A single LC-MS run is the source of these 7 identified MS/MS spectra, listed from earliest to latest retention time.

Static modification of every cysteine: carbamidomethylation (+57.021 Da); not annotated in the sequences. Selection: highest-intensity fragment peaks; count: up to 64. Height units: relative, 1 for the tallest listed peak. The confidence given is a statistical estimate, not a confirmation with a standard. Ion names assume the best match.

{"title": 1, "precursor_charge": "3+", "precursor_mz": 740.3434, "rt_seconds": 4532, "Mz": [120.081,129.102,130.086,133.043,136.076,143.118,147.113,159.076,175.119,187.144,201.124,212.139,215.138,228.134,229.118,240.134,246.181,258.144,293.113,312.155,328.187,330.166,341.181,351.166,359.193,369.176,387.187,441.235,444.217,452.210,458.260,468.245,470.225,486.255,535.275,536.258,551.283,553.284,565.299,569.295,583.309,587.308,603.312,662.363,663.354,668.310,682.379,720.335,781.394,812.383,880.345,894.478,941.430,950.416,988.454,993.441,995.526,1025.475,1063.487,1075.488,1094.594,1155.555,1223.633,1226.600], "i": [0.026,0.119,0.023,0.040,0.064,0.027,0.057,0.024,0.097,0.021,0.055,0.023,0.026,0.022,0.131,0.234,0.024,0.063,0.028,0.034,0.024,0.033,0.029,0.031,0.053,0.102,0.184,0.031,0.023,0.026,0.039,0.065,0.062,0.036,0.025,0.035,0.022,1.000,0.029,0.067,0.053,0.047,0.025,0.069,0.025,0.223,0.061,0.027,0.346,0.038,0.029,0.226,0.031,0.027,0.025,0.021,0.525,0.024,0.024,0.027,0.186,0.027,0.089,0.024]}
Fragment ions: {"y1": 147.113, "y2": 246.181, "y7": 812.383, "y8": 941.430, "y10": 1155.555, "y11": 1226.600, "b2": 258.144, "b7": 880.345, "b8": 993.441, "y1-H2O": 129.102, "y1-NH3": 130.086, "y6-H2O(2+)": 369.176, "b2-H2O": 240.134, "imm(F)": 120.081, "imm(C(cam))": 133.043}
First choice: KEGEFECIATLEGHENEVK
Estimated confidence: very likely, 90%
Precursor error: -5.8 ppm; Protein match: Probable cytosolic iron-sulfur protein assembly protein CIAO1 homolog (DPMN_075628, A0A9D4BMV0)
Probable second peptide in the scan: GTVEVTILDPSGHR [z=2] - b2 159.076, y1 175.119, b4 387.187, b5 486.255, y5 553.284, y6 668.310, y7 781.394, y8 894.478, y9 995.526, y10 1094.594, y11 1223.633

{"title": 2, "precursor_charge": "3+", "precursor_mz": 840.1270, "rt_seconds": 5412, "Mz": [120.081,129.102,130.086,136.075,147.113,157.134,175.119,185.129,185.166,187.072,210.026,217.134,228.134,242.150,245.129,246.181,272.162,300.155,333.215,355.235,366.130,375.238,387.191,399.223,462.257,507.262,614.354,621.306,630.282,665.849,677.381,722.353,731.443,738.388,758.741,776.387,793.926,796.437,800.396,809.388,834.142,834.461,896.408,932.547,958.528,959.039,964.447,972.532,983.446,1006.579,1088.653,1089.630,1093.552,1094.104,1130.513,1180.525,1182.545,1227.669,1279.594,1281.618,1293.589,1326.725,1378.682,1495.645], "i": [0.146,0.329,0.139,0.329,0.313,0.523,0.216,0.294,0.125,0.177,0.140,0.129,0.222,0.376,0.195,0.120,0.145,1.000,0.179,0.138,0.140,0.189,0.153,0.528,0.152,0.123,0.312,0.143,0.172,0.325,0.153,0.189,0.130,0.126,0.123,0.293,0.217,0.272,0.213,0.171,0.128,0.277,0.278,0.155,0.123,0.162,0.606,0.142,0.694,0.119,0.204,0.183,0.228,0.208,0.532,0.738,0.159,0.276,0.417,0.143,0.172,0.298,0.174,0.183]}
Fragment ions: {"y1": 147.113, "y2": 246.181, "y3": 333.215, "y4": 462.257, "y8": 932.547, "b12(2+)": 665.849, "b15(2+)": 793.926, "b18(2+)": 972.532, "y1-H2O": 129.102, "y1-NH3": 130.086, "prec-NH3(3+)": 834.461, "imm(F)": 120.081, "imm(Y)": 136.075}
First choice: RINLGVGAYRDDAGKPFILESVK
Estimated confidence: very likely, 90%
Precursor error: -4.4 ppm; Protein match: Aspartate aminotransferase (DPMN_173417, A0A9D4E5F0)
Probable second peptide in the scan: DAIVVSEGANTMDISR [z=2] - y1 175.119, b2 187.072, b3 300.155, y3 375.238, b4 399.223, y5 621.306, y6 722.353, y11 1180.525, y12 1279.594

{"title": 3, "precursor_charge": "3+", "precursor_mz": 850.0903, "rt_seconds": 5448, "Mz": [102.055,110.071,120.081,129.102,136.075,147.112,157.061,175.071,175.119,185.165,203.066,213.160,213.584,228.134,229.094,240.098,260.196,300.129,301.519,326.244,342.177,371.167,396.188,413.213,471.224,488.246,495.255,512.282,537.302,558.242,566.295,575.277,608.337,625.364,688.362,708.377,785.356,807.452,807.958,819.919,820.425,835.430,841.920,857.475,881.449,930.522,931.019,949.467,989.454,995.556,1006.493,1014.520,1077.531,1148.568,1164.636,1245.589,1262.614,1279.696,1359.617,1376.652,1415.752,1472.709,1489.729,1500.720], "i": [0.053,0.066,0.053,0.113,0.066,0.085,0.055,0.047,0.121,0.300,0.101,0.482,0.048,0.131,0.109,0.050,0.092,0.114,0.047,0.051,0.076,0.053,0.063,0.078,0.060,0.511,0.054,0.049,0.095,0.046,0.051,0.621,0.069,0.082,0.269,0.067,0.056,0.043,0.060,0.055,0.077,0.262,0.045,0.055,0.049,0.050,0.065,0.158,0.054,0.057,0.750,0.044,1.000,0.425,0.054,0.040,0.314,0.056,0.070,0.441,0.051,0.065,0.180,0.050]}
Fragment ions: {"y1": 147.112, "y2": 260.196, "y12": 1415.752, "y12(2+)": 708.377, "y14(2+)": 807.452, "y16(2+)": 930.522, "b2": 203.066, "y1-H2O": 129.102, "a2": 175.071, "imm(E)": 102.055, "imm(H)": 110.071, "imm(F)": 120.081, "imm(Y)": 136.075, "y14(2+) 13C": 807.958, "y16(2+) 13C": 931.019}
First choice: SDENNEFVVVHNGIITNYKDIK
Estimated confidence: very likely, 90%
Precursor error: -4.5 ppm; Protein match: glutamine--fructose-6-phosphate transaminase (isomerizing) (DPMN_029945, A0A9D4RHL1)

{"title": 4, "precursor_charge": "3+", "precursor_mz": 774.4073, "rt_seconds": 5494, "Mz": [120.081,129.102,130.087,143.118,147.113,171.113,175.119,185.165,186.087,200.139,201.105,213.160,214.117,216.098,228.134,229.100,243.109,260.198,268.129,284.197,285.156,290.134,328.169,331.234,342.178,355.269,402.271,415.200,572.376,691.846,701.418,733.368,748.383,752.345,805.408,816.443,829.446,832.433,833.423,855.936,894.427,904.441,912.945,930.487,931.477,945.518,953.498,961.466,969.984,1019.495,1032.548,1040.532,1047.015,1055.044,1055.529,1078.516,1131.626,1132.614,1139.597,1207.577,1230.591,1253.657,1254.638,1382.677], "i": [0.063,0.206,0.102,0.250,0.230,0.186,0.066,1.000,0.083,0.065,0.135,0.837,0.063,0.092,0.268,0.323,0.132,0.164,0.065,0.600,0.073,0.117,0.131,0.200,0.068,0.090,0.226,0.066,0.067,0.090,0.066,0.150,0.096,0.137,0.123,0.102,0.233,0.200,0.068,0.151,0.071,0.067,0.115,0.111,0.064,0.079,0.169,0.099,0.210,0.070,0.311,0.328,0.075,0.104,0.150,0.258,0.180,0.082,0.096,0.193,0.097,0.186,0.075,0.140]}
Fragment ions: {"y1": 147.113, "y2": 260.198, "y3": 331.234, "y4": 402.271, "y6": 572.376, "y7": 701.418, "y8": 816.443, "y9": 953.498, "y10": 1040.532, "y11": 1139.597, "y12": 1253.657, "y13": 1382.677, "y13(2+)": 691.846, "y14(2+)": 748.383, "y15(2+)": 805.408, "y16(2+)": 855.936, "y17(2+)": 912.945, "y18(2+)": 969.984, "y19(2+)": 1019.495, "y20(2+)": 1055.044, "b2": 213.160, "b3": 284.197, "y1-H2O": 129.102, "y1-NH3": 130.087, "y17-NH3(2+)": 904.441, "y18-NH3(2+)": 961.466, "a2": 185.165, "VA-CO internal": 143.118, "VA internal": 171.113, "NL-CO internal": 200.139, "VN internal": 214.117, "NT internal": 216.098, "NL internal": 228.134, "AVN internal": 285.156}
First choice: LVAVNNTNLENVSHDEAVAALK
Estimated confidence: near certain, 99%
Precursor error: -1.0 ppm; Protein match: PDZ domain-containing protein (DPMN_134996, A0A9D4G331)

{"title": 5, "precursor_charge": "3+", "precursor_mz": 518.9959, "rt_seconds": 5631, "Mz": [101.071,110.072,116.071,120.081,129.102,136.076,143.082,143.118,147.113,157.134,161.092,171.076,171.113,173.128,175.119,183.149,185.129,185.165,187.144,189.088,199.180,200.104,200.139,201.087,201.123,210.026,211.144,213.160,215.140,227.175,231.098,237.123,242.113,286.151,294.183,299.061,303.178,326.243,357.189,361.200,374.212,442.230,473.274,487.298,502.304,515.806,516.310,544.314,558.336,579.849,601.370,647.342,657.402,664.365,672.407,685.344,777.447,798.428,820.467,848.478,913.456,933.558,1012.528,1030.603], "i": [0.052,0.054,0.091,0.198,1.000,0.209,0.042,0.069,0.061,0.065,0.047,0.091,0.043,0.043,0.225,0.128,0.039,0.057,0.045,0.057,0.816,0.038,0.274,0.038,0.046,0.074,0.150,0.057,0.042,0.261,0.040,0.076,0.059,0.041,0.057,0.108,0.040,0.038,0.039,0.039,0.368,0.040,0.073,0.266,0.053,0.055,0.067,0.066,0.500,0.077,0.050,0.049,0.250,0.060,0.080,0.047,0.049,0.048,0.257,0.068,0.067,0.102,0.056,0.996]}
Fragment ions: {"y1": 175.119, "y2": 303.178, "y3": 374.212, "y4": 487.298, "y5": 558.336, "y6": 657.402, "y7": 820.467, "y8": 933.558, "y9": 1030.603, "y9(2+)": 515.806, "y10(2+)": 579.849, "b2": 227.175, "b3": 326.243, "y2-NH3": 286.151, "y3-NH3": 357.189, "a2": 199.180, "VA-CO internal": 143.118, "AL-CO internal": 157.134, "VA internal": 171.113, "PL-CO internal": 183.149, "AL internal": 185.129, "IV-CO internal": 185.165, "AQ internal": 200.104, "AK internal": 200.139, "PL internal": 211.144, "IV internal": 213.160, "PLYV internal": 473.274, "KPLY internal": 502.304, "PLYVA internal": 544.314, "imm(Q)": 101.071, "imm(Y)": 136.076, "y9(2+) 13C": 516.310}
First choice: IIVAKPLYVALAQR
Estimated confidence: near certain, 99%
Precursor error: +0.1 ppm

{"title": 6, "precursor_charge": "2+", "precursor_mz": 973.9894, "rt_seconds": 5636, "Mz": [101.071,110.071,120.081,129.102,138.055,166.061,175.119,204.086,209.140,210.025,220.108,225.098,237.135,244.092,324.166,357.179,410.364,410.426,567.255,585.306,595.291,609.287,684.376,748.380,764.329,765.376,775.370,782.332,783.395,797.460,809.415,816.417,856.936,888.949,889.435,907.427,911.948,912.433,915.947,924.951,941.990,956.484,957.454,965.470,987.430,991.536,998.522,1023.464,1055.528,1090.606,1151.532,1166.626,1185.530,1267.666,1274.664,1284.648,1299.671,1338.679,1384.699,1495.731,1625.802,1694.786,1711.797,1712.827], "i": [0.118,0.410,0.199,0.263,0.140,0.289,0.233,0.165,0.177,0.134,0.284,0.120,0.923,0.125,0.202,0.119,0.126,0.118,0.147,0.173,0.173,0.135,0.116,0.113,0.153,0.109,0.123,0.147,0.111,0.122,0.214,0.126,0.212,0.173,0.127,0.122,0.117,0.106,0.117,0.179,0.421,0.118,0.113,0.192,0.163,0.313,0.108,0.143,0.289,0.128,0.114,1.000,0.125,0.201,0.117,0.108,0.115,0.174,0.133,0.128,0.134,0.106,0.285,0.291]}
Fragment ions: {"y1": 175.119, "y7": 748.380, "y9": 998.522, "y10": 1055.528, "y13": 1384.699, "y17(2+)": 888.949, "y7-CH4SO": 684.376, "y8-CH4SO": 797.460, "y11-CH4SO": 1090.606, "y17-CH4SO(2+)": 856.936, "y18-NH3(2+)": 915.947, "b8-H2O": 775.370, "prec-CH4SO(2+)": 941.990, "prec-NH3(2+)": 965.470, "imm(Q)": 101.071, "imm(H)": 110.071, "imm(F)": 120.081}
First choice: VAFTGSTEVGHLVM[Oxidation]QAAGR
Estimated confidence: very likely, 90%
Precursor error: -1.9 ppm; Protein match: Omega-crystallin (DPMN_137936, A0A9D4G6D6)

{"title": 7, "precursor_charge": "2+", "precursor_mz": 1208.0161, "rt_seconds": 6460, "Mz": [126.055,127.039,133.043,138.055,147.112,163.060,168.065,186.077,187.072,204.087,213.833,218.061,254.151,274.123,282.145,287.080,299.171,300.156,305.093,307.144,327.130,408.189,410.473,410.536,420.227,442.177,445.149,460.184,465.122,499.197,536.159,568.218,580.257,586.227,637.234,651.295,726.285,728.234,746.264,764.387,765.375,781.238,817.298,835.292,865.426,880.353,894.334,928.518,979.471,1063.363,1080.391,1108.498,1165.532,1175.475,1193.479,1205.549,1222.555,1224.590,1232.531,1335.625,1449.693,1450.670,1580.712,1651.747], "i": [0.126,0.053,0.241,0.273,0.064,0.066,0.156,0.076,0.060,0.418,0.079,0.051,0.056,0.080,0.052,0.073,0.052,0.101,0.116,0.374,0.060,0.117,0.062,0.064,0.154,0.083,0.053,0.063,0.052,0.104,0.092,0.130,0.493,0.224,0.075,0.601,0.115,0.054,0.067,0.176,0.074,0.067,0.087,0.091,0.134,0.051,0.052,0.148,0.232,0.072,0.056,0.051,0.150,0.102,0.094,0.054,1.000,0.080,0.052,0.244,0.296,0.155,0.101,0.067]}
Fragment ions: {"y1": 147.112, "y2": 307.144, "y3": 420.227, "y4": 580.257, "y5": 651.295, "y6": 764.387, "y7": 865.426, "y8": 979.471, "y9": 1108.498, "y10": 1165.532, "y11": 1222.555, "y12": 1335.625, "y13": 1449.693, "y14": 1580.712, "y15": 1651.747, "b2": 187.072, "b3": 300.156, "b4": 460.184, "b10": 1080.391, "b11": 1193.479, "b3-H2O": 282.145, "b4-H2O": 442.177, "b5-H2O": 499.197, "b6-H2O": 586.227, "b7-H2O": 746.264, "b8-H2O": 817.298, "b10-NH3": 1063.363, "b11-H2O": 1175.475, "CG internal": 218.061, "IC internal": 274.123, "CGS-H2O internal": 287.080, "CGS internal": 305.093, "CGSC internal": 465.122, "imm(C(cam))": 133.043}
First choice: EGICGSCAMNIGGENTLACLCK
Estimated confidence: near certain, 99%
Precursor error: +0.8 ppm; Protein match: Succinate dehydrogenase [ubiquinone] iron-sulfur subunit, mitochondrial (DPMN_124049, A0A9D4JRV0)

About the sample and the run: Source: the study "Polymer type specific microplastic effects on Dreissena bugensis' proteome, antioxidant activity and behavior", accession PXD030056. The sample comes from Dreissena rostriformis bugensis. Experimental condition: material: digestive gland. The enzyme used for digestion was trypsin. The experiment used Q Exactive HF-X as its mass spectrometer.